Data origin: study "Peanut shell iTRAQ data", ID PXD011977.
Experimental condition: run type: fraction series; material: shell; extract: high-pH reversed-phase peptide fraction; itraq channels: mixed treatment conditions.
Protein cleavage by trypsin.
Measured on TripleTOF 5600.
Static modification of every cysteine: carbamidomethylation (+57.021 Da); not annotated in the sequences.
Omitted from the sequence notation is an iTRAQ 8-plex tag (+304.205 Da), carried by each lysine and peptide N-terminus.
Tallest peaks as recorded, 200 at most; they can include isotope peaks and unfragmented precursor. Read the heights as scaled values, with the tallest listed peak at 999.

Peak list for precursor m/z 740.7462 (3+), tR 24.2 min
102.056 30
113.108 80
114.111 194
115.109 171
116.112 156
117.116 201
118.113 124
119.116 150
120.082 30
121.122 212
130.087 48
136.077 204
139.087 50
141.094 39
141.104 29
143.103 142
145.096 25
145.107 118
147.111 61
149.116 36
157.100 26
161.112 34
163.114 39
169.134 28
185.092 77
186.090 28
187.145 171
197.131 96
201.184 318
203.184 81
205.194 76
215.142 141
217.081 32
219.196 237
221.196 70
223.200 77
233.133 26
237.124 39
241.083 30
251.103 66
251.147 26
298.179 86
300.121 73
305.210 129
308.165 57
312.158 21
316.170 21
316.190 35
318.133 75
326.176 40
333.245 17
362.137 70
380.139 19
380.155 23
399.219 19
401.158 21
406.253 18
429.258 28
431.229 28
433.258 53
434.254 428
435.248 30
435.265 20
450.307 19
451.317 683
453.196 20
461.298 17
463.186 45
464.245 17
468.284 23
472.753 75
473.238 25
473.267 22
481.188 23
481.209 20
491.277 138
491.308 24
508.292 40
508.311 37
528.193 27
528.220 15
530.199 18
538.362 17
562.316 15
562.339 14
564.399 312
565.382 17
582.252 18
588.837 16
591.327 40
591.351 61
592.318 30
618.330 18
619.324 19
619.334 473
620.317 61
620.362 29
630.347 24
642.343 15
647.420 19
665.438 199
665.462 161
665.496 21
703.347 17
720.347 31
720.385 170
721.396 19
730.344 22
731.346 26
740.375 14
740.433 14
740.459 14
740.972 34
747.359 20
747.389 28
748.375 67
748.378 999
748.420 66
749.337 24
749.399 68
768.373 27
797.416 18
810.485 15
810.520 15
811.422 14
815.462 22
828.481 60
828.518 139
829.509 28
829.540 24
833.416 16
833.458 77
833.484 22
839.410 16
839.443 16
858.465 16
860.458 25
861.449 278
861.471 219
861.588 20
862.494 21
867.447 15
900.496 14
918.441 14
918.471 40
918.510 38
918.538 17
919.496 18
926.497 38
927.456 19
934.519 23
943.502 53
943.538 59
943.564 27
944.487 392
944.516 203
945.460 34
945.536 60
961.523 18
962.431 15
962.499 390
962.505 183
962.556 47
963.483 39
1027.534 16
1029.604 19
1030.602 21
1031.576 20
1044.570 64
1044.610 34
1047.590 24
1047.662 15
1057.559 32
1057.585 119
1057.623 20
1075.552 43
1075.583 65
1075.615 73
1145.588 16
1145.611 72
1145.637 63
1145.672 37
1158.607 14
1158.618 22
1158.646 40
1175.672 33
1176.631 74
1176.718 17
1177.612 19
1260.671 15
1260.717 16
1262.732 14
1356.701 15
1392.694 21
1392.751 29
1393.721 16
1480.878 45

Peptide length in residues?
Length: 14 residues.

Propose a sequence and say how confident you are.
{"EGQEITITTDYTIK": 0.99}

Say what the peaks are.
102.056: imm. E, 113.108: reporter ion, 114.111: reporter ion, 115.109: reporter ion, 116.112: reporter ion, 117.116: reporter ion, 118.113: reporter ion, 119.116: reporter ion, 121.122: reporter ion, 136.077: imm. Y, 217.081: int TD, 305.210: tag ion, 406.253: a1, 434.254: b1, 451.317: y1, 473.267: b2-H2O, 491.277: b2, 564.399: y2, 591.351: a3, 619.334: b3, 665.462: y3, 720.385: a4, 731.346: b4-NH3, 748.378: b4, 810.485: y4-H2O, 828.518: y4, 861.471: b5, 926.497: y5-NH3, 934.519: a6, 943.538: y5, 944.487: b6-H2O, 962.505: b6, 1044.570: y6, 1047.590: a7, 1057.585: b7-H2O, 1075.583: b7, 1145.637: y7, 1158.646: b8-H2O, 1176.631: b8, 1260.671: b9-NH3, 1392.694: b10

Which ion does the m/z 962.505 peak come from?
At m/z 962.505 the ion is b6, which denotes the first 6 residues (EGQEIT), charge 1+.

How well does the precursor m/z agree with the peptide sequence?
The expected m/z is 740.7455, making the error +1.0 ppm.

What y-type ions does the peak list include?
y1, y2, y3, y4, y5, y6 and y7.

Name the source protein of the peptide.
Pyruvate kinase (Ahy_A05g023588, A0A445D3V5), residues 105 to 118; number of other genes with the same peptide: 1.